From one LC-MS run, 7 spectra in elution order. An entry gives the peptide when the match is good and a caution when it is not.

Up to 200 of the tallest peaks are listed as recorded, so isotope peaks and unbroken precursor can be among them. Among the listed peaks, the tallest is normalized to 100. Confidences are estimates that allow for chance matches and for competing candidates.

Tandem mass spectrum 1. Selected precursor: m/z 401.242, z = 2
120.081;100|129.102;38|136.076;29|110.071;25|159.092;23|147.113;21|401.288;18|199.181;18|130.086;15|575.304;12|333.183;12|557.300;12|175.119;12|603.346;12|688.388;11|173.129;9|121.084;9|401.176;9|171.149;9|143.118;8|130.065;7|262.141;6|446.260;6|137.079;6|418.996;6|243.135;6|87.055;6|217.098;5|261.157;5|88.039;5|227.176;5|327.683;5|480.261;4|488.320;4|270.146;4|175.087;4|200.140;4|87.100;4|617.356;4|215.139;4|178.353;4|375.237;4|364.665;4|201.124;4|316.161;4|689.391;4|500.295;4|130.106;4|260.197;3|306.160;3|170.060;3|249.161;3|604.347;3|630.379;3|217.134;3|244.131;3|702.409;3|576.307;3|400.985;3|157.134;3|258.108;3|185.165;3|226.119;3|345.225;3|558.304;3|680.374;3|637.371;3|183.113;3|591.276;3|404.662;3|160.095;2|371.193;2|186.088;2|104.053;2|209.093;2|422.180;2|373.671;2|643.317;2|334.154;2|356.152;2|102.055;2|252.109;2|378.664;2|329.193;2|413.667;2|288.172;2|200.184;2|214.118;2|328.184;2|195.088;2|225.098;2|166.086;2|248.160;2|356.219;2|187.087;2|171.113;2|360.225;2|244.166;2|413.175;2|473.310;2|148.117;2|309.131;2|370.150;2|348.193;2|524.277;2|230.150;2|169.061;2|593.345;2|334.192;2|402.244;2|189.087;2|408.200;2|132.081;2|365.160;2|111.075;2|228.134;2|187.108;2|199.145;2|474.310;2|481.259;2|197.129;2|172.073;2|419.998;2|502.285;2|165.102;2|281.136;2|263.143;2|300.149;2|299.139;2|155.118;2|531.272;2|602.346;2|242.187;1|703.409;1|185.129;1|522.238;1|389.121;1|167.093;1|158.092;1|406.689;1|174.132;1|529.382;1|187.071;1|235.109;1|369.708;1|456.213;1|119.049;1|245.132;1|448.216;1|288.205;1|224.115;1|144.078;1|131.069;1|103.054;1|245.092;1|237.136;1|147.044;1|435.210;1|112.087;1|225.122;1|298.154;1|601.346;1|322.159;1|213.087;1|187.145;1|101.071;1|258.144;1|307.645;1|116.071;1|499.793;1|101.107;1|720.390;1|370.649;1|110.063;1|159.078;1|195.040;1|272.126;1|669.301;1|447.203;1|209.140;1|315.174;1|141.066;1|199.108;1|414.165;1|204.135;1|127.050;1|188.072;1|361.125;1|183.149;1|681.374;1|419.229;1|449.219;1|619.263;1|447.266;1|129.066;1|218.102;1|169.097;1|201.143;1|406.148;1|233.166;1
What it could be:
  ILEIADK 90%
Cleavages seen: 5 of 6
Ions assigned:
88.039 imm. D
101.107 imm. K
102.055 imm. E
129.102 y1-H2O
130.086 y1-NH3
130.106 y1-H2O isotope
147.113 y1
148.117 y1 isotope
199.181 a2
200.184 a2 isotope
227.176 b2
244.131 y2-H2O
262.141 y2
263.143 y2 isotope
356.219 b3
446.260 y4
447.266 y4 isotope
557.300 y5-H2O
558.304 y5-H2O isotope
575.304 y5
576.307 y5 isotope
688.388 y6
689.391 y6 isotope

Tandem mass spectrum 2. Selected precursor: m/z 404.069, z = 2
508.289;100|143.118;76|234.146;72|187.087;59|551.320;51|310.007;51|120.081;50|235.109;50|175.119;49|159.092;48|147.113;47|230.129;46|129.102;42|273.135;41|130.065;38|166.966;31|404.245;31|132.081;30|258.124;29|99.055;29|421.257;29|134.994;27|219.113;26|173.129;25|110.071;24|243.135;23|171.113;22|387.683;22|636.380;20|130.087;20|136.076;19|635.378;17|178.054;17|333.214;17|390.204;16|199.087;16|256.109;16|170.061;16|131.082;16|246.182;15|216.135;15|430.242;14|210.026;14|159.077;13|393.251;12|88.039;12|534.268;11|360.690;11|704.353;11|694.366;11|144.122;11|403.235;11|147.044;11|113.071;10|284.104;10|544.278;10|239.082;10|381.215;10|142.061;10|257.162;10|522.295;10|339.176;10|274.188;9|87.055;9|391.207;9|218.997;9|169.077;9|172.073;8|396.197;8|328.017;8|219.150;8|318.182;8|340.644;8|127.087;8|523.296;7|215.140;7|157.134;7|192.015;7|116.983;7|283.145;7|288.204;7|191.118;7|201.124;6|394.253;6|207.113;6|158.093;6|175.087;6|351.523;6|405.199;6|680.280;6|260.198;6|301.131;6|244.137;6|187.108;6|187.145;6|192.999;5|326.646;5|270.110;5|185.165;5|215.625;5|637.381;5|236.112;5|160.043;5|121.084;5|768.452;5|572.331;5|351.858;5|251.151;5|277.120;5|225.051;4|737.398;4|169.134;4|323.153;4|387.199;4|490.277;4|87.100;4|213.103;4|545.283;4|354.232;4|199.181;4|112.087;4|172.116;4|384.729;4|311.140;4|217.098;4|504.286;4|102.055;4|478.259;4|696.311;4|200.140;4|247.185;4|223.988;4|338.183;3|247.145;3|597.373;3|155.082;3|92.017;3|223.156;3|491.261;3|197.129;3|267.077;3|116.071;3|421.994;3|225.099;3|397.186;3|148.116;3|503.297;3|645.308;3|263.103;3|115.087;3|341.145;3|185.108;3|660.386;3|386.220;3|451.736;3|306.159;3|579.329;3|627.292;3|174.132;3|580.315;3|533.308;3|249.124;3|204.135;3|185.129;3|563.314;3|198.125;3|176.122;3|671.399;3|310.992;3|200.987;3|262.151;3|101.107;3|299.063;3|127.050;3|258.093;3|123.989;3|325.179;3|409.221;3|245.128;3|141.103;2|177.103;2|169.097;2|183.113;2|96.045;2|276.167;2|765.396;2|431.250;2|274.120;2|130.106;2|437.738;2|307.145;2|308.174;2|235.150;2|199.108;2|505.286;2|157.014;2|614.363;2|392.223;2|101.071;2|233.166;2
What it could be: not identified

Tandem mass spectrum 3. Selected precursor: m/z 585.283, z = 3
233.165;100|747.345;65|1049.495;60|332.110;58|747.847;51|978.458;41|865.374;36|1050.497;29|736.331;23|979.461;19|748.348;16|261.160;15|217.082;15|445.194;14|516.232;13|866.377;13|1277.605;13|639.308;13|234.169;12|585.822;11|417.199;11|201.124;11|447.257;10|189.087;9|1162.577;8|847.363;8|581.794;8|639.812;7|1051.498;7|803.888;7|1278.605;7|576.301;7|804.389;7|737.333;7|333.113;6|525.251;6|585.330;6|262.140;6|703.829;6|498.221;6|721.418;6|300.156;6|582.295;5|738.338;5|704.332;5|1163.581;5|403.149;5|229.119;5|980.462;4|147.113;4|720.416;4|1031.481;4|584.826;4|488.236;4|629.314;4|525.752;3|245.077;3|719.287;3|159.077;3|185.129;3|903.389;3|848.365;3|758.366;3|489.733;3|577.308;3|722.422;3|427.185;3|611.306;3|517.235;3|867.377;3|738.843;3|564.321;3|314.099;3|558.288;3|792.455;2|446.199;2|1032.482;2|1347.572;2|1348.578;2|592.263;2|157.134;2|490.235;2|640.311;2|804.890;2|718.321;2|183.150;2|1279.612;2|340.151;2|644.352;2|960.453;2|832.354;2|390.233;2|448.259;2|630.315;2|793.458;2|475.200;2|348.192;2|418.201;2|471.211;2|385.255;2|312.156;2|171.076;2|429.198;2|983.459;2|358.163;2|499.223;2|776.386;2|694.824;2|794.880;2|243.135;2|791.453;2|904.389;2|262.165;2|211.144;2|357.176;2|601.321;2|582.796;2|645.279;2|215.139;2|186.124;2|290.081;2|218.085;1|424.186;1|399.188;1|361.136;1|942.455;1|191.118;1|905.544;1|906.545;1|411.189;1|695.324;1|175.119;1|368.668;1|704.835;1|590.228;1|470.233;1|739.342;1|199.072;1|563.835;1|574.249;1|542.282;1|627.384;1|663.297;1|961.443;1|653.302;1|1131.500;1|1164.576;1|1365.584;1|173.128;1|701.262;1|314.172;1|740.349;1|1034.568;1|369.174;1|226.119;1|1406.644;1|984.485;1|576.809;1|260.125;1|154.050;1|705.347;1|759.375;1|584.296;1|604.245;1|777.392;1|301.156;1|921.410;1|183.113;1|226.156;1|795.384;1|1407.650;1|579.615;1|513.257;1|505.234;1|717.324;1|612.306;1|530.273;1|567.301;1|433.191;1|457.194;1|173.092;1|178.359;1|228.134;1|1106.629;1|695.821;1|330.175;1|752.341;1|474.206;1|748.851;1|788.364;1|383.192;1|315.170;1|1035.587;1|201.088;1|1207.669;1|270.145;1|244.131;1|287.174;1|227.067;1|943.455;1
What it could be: unidentified

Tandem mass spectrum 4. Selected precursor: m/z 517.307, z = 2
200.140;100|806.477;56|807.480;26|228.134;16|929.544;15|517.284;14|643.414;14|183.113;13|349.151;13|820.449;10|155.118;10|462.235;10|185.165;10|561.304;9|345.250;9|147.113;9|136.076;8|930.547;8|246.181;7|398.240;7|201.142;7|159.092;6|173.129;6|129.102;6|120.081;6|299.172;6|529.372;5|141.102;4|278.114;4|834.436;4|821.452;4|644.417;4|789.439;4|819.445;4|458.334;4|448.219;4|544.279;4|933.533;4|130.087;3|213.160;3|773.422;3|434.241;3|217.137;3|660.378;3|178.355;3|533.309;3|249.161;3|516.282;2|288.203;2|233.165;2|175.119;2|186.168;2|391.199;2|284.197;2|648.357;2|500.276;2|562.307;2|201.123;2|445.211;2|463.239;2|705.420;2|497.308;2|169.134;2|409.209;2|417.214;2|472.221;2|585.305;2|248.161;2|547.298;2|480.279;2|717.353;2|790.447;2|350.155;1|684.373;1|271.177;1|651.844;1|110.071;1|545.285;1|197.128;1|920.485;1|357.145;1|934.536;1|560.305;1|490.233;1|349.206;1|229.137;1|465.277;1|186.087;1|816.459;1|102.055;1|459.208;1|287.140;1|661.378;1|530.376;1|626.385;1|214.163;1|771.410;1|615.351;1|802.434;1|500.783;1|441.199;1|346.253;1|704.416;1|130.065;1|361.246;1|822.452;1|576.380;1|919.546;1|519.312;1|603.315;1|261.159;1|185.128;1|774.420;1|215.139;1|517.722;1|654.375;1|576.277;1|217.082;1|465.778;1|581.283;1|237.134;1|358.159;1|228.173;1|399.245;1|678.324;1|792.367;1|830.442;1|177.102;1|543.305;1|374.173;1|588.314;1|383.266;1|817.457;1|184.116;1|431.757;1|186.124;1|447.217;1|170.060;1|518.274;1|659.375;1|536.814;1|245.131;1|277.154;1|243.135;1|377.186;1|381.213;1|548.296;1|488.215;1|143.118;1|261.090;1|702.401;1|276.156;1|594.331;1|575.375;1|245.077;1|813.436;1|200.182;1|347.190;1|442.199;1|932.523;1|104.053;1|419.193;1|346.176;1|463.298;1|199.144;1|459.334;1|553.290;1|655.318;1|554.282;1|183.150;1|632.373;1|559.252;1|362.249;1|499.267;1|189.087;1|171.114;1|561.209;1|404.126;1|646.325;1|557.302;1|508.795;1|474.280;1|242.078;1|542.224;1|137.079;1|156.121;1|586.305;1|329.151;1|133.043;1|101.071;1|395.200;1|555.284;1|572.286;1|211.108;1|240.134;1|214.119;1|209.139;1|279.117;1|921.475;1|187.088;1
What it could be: no peptide assigned

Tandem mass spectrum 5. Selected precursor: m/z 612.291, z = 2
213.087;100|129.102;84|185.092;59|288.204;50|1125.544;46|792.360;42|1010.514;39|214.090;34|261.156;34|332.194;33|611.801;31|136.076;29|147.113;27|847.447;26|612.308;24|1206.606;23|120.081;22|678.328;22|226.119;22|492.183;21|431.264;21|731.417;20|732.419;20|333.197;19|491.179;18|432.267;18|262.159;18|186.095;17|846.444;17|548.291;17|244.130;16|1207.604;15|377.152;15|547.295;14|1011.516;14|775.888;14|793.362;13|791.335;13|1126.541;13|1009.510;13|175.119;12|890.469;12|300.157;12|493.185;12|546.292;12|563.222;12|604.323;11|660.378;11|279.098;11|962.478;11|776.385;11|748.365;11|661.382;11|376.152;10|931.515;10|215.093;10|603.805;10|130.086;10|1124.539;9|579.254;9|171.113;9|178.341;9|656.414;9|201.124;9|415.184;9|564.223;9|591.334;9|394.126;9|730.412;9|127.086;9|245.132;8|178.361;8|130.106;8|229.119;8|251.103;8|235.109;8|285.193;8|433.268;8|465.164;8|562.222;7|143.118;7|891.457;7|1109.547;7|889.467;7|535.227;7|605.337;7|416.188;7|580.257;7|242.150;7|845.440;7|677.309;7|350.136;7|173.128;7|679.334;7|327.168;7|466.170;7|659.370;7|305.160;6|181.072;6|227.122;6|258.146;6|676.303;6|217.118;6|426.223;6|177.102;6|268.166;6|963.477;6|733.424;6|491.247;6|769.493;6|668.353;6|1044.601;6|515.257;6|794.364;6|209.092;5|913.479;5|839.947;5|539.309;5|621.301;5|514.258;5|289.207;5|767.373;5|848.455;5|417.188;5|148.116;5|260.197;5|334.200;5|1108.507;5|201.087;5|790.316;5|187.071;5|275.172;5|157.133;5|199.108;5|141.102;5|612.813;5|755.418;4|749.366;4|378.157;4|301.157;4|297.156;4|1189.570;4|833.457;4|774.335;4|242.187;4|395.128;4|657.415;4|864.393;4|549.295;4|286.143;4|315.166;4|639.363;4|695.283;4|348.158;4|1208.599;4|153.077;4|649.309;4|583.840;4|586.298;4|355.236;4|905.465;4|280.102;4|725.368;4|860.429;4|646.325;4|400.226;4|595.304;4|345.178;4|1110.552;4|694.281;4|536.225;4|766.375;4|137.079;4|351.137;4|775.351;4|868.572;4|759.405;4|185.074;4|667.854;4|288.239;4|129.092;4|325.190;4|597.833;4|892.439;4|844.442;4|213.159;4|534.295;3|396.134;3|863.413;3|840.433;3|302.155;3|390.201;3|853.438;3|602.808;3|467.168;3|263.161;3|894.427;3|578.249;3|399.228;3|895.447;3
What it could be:
  KSEETESTGQK 70%
  something else 30%
Ions assigned:
129.102 y1-H2O
130.086 y1-NH3
130.106 y1-H2O isotope
147.113 y1
148.116 y1 isotope
199.108 b2-NH3
258.146 y2-NH3
275.172 y2
315.166 y3-NH3
327.168 b3-H2O
332.194 y3
345.178 b3
649.309 y6
791.335 b7

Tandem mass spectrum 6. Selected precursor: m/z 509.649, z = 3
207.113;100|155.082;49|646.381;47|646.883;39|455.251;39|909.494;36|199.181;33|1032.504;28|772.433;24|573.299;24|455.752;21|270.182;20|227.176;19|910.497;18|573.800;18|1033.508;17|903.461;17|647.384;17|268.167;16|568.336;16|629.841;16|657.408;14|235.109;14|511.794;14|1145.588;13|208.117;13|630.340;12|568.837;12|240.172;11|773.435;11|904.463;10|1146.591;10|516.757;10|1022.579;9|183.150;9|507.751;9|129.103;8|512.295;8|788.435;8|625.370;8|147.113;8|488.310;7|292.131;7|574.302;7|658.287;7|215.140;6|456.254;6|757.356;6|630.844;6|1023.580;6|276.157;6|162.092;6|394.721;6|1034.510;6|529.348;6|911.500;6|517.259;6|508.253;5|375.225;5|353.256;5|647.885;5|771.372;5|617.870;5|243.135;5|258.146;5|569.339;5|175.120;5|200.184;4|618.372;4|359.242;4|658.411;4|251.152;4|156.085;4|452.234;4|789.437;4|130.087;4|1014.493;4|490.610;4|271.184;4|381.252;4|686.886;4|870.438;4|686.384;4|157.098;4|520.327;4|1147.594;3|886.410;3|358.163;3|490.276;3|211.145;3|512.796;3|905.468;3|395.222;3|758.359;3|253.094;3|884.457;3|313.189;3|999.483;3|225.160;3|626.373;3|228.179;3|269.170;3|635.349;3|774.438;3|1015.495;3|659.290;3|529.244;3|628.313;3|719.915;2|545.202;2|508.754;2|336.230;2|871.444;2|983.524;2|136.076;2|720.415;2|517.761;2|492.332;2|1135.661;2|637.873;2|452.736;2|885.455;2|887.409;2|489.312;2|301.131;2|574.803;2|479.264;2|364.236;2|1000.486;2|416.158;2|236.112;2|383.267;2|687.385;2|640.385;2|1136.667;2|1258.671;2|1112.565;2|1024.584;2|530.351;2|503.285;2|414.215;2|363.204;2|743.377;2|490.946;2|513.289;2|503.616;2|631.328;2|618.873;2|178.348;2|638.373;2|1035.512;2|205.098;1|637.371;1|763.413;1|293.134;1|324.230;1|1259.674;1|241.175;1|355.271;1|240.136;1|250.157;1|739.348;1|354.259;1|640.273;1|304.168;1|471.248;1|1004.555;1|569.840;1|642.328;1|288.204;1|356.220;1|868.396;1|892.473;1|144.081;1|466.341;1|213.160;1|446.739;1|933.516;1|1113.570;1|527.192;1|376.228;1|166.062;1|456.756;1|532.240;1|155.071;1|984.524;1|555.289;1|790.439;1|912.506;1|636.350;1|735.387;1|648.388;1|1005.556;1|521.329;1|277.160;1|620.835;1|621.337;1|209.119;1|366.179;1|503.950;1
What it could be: no peptide assigned
Seems to contain ions of: GPILLEDYHLVEK, 3+, precursor 509.28. Ions: y1 147.113, b2 155.082, b3 268.167, y2 276.157, y3 375.225, b4 381.252, y4 488.310, y5 625.370, y6 788.435, y7 903.461, y8 1032.504, y9 1145.588, y10 1258.671

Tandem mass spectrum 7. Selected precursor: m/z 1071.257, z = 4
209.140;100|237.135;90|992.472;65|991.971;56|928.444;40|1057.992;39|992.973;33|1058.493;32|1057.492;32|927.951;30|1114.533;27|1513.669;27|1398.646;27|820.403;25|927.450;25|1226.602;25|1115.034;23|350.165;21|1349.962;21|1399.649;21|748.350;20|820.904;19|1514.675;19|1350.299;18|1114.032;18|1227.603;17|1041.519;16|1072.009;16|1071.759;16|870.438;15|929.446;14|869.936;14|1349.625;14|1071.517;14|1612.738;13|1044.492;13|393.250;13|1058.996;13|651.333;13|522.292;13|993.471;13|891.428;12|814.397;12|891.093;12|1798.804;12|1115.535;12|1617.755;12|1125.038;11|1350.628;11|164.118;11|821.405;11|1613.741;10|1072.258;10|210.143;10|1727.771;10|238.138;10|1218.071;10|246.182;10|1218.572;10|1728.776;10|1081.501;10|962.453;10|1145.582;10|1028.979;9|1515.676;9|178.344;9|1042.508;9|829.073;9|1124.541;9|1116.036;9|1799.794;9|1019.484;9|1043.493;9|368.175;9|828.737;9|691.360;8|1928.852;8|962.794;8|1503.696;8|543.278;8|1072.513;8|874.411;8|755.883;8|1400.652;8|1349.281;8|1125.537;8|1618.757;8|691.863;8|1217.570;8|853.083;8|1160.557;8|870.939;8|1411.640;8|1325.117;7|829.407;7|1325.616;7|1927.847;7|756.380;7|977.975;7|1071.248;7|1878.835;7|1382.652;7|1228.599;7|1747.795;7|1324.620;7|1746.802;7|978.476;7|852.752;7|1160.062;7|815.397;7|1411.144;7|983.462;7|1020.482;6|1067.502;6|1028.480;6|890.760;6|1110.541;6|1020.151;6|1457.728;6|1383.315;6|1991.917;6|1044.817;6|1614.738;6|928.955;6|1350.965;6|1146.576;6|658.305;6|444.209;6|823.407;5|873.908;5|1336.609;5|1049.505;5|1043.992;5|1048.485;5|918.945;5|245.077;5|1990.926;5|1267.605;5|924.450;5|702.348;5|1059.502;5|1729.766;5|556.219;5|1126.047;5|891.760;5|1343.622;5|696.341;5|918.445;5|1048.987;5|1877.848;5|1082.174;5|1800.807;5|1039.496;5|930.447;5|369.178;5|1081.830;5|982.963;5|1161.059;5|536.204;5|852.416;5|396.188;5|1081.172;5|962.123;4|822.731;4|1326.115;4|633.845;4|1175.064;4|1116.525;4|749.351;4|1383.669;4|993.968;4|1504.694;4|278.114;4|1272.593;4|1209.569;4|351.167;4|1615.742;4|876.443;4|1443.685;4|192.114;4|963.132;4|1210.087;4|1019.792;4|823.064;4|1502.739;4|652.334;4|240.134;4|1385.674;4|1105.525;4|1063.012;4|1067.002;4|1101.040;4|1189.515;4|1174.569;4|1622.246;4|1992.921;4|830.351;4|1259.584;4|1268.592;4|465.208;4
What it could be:
  HVMTNLGEKLTDEEVEEMIREADVDGDGQINYEEFVK 90%
Cleavages seen: 19 of 36
Ions assigned:
209.140 a2
210.143 a2 isotope
237.135 b2
238.138 b2 isotope
245.077 internal DE
246.182 y2
278.114 internal NY
350.165 b3-H2O
351.167 b3-H2O isotope
368.175 b3
369.178 b3 isotope
393.250 y3
522.292 y4
651.333 y5
652.334 y5 isotope
696.341 b6
748.350 y13-H2O^2
814.397 y6
815.397 y6 isotope
828.737 b21^3
829.073 b21^3 isotope
829.407 b21^3 2nd isotope
852.416 b22^3
852.752 b22^3 isotope
853.083 b22^3 2nd isotope
890.760 b23^3
891.093 b23^3 isotope
891.428 b23^3 2nd isotope
891.760 b23^3 3rd isotope
928.444 y7
929.446 y7 isotope
930.447 y7 2nd isotope
962.123 b25^3
962.453 b25^3 isotope
962.794 b25^3 2nd isotope
963.132 b25^3 3rd isotope
977.975 b17^2
978.476 b17^2 isotope
1019.484 b27^3
1041.519 y8
1043.493 b18^2
1043.992 b18^2 isotope
1067.002 p-NH3^4
1071.248 p^4
1081.172 b29^3
1081.501 b29^3 isotope
1081.830 b29^3 2nd isotope
1209.569 y10-NH3
1226.602 y10
1227.603 y10 isotope
1228.599 y10 2nd isotope
1324.620 y11-NH3
1325.616 y11-NH3 isotope
1349.281 y35^3
1349.625 y35^3 isotope
1349.962 y35^3 2nd isotope
1350.299 y35^3 3rd isotope
1398.646 y12
1399.649 y12 isotope
1400.652 y12 2nd isotope
1513.669 y13
1514.675 y13 isotope
1515.676 y13 2nd isotope
1612.738 y14
1613.741 y14 isotope
1614.738 y14 2nd isotope
1615.742 y14 3rd isotope
1727.771 y15
1728.776 y15 isotope
1729.766 y15 2nd isotope
1798.804 y16
1799.794 y16 isotope
1800.807 y16 2nd isotope
1927.847 y17
1928.852 y17 isotope

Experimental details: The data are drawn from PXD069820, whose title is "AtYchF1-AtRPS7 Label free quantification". The sample material stems from Arabidopsis thaliana. Sample details: material: whole seedlings; time: 11 days old. Digestion protease: trypsin. The mass spectrometer used was Orbitrap Fusion Lumos, with HCD as the fragmentation method.